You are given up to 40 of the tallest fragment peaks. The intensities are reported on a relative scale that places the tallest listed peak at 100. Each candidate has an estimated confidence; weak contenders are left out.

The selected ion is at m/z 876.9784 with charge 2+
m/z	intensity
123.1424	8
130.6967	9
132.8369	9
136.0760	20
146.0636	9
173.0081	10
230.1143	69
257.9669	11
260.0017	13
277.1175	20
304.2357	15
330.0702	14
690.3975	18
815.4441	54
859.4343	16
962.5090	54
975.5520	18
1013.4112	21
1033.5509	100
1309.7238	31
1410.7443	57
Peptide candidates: {"TQITYLAFPGEMLLR": "highly likely, 90%"}
Mass error: +8.1 ppm | Intensity explained: 61% | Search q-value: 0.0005 | From protein: Neutral amino acid transporter A (Slc1a4, O35874) | Protein positions: 70-84 | Order not fixed by the main ion series: T1-Q2, T4-L6, P9-R15
Labelled peaks:
y7 815.44
y8 +F 962.51
y9 +A 1033.55
y12 +TYL 1410.74
b2 +TQ 230.11
Y immonium 136.08

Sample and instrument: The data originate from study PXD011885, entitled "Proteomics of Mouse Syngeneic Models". Species: Mus musculus. Sample conditions: strain: A20; tumor type: B cell lymphoma; extract: membrane-enriched fraction. Proteolytic enzyme: trypsin. Mass spectrometer: Q Exactive. Fragmentation method: HCD.